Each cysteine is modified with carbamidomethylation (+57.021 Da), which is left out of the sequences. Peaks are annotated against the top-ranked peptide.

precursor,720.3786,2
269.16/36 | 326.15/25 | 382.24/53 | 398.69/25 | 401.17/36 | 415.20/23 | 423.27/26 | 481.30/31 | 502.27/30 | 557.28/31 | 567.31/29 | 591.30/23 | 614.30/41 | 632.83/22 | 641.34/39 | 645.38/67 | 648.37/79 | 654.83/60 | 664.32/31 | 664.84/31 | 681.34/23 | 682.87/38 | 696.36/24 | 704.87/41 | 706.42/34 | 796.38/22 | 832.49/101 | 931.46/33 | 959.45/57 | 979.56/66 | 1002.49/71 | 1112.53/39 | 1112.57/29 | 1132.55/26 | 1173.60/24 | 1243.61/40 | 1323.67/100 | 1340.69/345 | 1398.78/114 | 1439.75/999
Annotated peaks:
269.16: y2
382.24: y3
481.30: y4
1002.49: y8
1243.61: y10
1340.69: y11
567.31: b5
681.34: b6
796.38: b7
959.45: b8
654.83: b11²⁺
1112.53: y9-H2O
1323.67: y11-NH3
664.32: b6-NH3
Putative peptide: VPIQENDYVLHL (confident)
PTMs: none
Molecular formula: C66H102N16O20
Share of listed intensity explained: 32%
Backbone bonds with an ion: 10 of 11
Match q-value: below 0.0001
From protein: Uncharacterized protein (SAMN05444388_101643, A0A1M5H038)
Residues the ladder does not order: I3-Q4

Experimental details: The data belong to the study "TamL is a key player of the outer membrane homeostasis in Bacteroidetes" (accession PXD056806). Organism(s): Flavobacterium johnsoniae. The study asks what the TamA-like lipoprotein TamL does in the Bacteroidota Flavobacterium johnsoniae, using an IPTG-controlled TamL depletion strain. Cells were grown with IPTG (TamL expressed) or without it (TamL depleted), and outer membrane fractions and outer membrane vesicles were compared by label-free proteomics, with lipidomics and pull-downs as further analyses. The proteins underwent trypsin digestion. Run on timsTOF Pro.